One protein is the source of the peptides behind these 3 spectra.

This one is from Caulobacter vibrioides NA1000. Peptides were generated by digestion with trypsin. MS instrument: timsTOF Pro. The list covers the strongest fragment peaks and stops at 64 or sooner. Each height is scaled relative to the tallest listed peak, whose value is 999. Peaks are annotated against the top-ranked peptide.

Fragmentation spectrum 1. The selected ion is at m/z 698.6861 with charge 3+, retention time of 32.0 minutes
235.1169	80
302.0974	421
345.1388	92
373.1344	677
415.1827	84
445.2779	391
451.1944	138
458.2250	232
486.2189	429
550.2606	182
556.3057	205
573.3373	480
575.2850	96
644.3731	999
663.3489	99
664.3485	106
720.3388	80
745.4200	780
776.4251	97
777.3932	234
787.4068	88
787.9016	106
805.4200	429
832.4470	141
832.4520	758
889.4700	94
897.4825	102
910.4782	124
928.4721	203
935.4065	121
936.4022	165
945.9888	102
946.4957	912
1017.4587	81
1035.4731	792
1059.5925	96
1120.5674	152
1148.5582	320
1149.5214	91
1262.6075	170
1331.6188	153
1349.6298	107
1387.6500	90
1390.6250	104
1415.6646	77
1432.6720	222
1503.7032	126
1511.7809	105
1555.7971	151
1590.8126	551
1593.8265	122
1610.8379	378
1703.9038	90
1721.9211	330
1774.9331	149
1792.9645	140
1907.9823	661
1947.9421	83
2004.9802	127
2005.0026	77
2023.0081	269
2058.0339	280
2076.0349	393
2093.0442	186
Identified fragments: 445.2779 is y4 | 573.3373 is y5 | 644.3731 is y6 | 745.4200 is y7 | 832.4520 is y8 | 946.4957 is y9 | 1511.7809 is y14 | 1721.9211 is y16 | 1792.9645 is y17 | 1907.9823 is y18 | 2023.0081 is y19 | 302.0974 is b3 | 373.1344 is b4 | 486.2189 is b5 | 720.3388 is b7 | 936.4022 is b9 | 1035.4731 is b10 | 1148.5582 is b11 | 1262.6075 is b12 | 1349.6298 is b13 | 1947.9421 is b19 | 556.3057 is y5-NH3 | 1590.8126 is y15-H2O | 1703.9038 is y16-H2O | 1774.9331 is y17-H2O | 945.9888 is y18-NH3^2 | 2005.0026 is y19-H2O | 1017.4587 is b10-H2O | 1331.6188 is b13-H2O | 1432.6720 is b14-H2O | 1503.7032 is b15-H2O | 345.1388 is a4 | 458.2250 is a5 | 1120.5674 is a11 | 235.1169 is int(PH) | 415.1827 is int(DDAI) | 451.1944 is int(PHTD) | 550.2606 is int(PHTDV) | 663.3489 is int(PHTDVL)
Candidate peptides:
1. ADDAIPHTDVLNSTAQGQLK (0.99)

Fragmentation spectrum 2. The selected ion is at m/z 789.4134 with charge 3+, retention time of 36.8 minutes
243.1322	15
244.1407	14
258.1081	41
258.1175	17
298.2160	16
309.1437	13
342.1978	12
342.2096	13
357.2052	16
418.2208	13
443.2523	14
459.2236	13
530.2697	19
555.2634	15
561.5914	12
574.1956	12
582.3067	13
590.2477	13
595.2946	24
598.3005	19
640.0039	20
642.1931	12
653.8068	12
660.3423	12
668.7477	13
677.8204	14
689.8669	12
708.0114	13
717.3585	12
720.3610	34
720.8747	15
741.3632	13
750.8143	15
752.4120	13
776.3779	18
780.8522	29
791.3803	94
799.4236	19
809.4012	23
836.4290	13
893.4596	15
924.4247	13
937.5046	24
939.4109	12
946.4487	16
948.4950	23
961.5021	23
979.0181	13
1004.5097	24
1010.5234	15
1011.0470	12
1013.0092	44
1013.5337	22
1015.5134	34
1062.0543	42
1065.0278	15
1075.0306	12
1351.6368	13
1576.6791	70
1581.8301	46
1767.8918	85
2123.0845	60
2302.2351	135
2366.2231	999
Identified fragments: 809.4012 is y7 | 937.5046 is y8 | 1767.8918 is y15 | 948.4950 is y16^2 | 1013.0092 is y17^2 | 243.1322 is b2 | 342.1978 is b3 | 799.4236 is b7 | 530.2697 is b9^2 | 893.4596 is b15^2 | 1010.5234 is b17^2 | 1075.0306 is b18^2 | 791.3803 is y7-H2O | 1004.5097 is y17-NH3^2 | 582.3067 is b5-NH3
Candidate peptides:
1. LEVEKAEIM[Oxidation]EQIKEVYAEAK (0.99)

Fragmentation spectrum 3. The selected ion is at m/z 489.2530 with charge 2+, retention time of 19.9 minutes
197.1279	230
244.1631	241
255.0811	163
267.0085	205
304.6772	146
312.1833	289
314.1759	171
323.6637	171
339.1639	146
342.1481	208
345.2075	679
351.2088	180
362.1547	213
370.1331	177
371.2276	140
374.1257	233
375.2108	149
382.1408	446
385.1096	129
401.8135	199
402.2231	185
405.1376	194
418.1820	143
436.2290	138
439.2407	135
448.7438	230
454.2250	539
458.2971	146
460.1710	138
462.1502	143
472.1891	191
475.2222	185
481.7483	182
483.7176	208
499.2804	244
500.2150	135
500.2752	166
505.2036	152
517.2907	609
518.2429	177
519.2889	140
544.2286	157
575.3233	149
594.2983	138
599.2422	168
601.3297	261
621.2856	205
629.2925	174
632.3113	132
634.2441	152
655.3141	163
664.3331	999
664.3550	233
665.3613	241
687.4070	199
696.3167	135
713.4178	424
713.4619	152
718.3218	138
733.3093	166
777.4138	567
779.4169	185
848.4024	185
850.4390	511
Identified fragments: 517.2907 is y4 | 664.3331 is y5 | 777.4138 is y6 | 314.1759 is b3 | 718.3218 is b6 | 371.2276 is y3-NH3 | 499.2804 is y4-H2O | 500.2752 is y4-NH3 | 323.6637 is y5-H2O^2 | 713.4178 is y6-CH4SO
Candidate peptides:
1. AEIM[Oxidation]EQIK (0.98)

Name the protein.
UPF0335 protein CCNA_03428 (CCNA_03428, B8H4R9).

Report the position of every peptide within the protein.
ADDAIPHTDVLNSTAQGQLK (2-21), LEVEKAEIMEQIKEVYAEAK (30-49), AEIMEQIK (35-42).

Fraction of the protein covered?
40 out of 89 residues (45%).